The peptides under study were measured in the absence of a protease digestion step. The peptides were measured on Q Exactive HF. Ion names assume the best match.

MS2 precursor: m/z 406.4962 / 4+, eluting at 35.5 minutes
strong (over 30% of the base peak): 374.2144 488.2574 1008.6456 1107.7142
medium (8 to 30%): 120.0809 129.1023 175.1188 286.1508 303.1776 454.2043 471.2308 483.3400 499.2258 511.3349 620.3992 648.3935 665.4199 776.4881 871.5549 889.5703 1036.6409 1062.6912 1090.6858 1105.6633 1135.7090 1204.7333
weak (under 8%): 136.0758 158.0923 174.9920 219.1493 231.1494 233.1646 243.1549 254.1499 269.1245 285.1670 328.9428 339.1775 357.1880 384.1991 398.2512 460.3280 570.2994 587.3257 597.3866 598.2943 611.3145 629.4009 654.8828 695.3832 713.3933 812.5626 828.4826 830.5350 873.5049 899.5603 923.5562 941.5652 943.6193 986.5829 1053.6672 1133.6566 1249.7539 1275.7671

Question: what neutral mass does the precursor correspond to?
That works out to 1621.956 Da: (m/z − 1.00728) × 4.

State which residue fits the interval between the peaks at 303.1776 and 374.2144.
The gap amounts to 71.0368; the matching residue is alanine (A) at residue mass 71.0371.

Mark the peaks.
- y1 +R, 175.12
- y2 +Q, 303.18
- y3 +A, 374.21
- y4 +N, 488.26
- y5 +V, 587.33
- b3 +AGR, 285.17
- b4 +I, 398.25
- b5 +I, 511.33
- b6 +H, 648.39
- b7 +K, 776.49
- b8 +L, 889.57
- b9 +F, 1036.64
- b10 +V, 1135.71
- b11 +N, 1249.75
- y1-NH3, 158.09
- y2-NH3, 286.15
- y3-NH3, 357.19
- y4-NH3, 471.23
- y5-NH3, 570.30
- b8-H2O, 871.55
- a5, 483.34
- a6, 620.40
- a9, 1008.65
- a10, 1107.71
- imm F, 120.08

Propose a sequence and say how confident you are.
AGRIIHKLFVNAQR
P(correct): 0.99

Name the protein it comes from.
Rab3 GTPase-activating protein catalytic subunit (RAB3GAP1, Q15042, Homo sapiens), residues 890 to 903.